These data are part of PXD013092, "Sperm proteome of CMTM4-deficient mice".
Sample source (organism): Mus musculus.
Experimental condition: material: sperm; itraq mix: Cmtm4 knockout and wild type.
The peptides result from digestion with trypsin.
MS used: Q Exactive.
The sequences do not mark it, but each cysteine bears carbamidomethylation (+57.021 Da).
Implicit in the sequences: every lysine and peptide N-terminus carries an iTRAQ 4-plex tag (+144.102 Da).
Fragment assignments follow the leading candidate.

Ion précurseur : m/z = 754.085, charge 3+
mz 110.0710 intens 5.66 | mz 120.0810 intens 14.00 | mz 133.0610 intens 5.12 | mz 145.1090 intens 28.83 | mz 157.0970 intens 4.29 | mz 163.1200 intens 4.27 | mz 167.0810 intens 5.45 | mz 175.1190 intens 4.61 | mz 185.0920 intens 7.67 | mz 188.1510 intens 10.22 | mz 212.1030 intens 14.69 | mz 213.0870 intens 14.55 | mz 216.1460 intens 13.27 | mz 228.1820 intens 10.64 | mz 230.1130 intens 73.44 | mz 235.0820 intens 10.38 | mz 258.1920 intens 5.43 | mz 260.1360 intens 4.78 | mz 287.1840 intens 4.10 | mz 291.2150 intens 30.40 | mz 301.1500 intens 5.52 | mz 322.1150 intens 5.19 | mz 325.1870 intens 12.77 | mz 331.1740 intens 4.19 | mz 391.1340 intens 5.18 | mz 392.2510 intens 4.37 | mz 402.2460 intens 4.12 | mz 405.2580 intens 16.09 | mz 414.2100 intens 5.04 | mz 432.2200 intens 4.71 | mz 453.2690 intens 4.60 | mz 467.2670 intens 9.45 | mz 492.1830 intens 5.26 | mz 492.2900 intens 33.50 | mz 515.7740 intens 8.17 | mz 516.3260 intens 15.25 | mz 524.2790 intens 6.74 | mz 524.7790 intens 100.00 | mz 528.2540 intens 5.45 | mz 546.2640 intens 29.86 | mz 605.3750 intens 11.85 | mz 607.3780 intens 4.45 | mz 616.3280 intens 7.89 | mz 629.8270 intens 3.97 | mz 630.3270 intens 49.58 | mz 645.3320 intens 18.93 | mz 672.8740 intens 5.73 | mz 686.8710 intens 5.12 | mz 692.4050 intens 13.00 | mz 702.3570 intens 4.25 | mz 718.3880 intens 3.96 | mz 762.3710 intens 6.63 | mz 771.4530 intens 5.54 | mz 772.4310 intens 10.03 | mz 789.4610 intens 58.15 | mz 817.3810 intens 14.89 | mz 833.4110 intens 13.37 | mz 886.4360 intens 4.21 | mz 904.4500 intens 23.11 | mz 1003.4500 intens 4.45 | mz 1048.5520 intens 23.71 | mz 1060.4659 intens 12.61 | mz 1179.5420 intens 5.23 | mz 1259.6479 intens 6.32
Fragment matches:
y1 +K 291.2150
y2 +N 405.2580
y3 +S 492.2900
y4 +I 605.3750
y5 +S 692.4050
y6 +P 789.4610
b1 +A 216.1460
b2 +A 287.1840
b7^2 467.2670
b8 +D 1048.5520
b8^2 524.7790
b10 +PN 1259.6479
b10^2 630.3270
b11^2 +L 686.8710
y6-H2O 771.4530
y6-NH3 772.4310
b8-H2O^2 515.7740
a1 188.1510
PS-CO internal 157.0970
PS-H2O internal 167.0810
PS internal 185.0920
PN internal 212.1030
DP internal 213.0870
PNL internal 325.1870
KE internal 402.2460
tag ion 145.1090
Likeliest peptide: AASGTKEDPNLVPSISNK
Probability correct: 0.99
Other contenders: none found
Modifications: only the fixed ones; Calculated mass: 2259.2436 Da; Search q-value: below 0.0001; Neutral mass: 2259.233 Da; Stretches of unproven order: S3-E7, P9-N10